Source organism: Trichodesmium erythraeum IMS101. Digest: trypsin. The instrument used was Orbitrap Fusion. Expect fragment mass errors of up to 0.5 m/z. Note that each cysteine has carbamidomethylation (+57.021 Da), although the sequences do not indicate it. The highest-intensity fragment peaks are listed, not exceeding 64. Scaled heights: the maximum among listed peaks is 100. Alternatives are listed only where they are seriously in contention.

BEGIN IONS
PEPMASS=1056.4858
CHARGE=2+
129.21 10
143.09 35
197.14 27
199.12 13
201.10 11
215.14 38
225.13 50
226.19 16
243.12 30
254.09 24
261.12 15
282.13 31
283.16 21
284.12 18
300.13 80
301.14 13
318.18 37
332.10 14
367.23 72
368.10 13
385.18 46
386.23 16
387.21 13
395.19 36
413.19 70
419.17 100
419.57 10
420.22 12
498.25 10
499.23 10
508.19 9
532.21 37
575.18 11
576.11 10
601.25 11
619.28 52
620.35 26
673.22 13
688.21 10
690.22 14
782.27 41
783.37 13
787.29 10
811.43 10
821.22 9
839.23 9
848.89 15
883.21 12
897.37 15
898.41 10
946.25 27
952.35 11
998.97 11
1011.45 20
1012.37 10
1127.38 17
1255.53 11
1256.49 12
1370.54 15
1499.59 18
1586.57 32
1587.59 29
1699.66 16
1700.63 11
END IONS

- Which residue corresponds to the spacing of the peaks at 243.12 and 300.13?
  The difference is 57.01, which corresponds to glycine (G), residue mass 57.02.

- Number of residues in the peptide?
  19 residues.

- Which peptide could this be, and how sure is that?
  EIGIISEDEDNDYSITGNK (confidence 0.99)

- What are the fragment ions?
  215.14 a2; 225.13 b2-H2O; 243.12 b2; 261.12 y2; 282.13 b3-H2O; 300.13 b3; 318.18 y3; 385.18 a4; 395.19 b4-H2O; 413.19 b4; 419.17 y4; 498.25 a5; 508.19 b5-H2O; 532.21 y5; 601.25 y6-H2O; 619.28 y6; 620.35 y6 isotope; 782.27 y7; 783.37 y7 isotope; 897.37 y8; 898.41 y8 isotope; 1011.45 y9; 1012.37 y9 isotope; 1255.53 y11; 1370.54 y12; 1499.59 y13; 1586.57 y14; 1587.59 y14 isotope; 1699.66 y15; 1700.63 y15 isotope

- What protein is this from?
  Calcium-translocating P-type ATPase, PMCA-type (Tery_4809, Q10VG7), residues 651 to 669.

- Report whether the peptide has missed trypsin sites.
  There are none.

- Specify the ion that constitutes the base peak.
  For m/z 419.17, the assignment is y4: the last 4 residues (TGNK), charge 1+.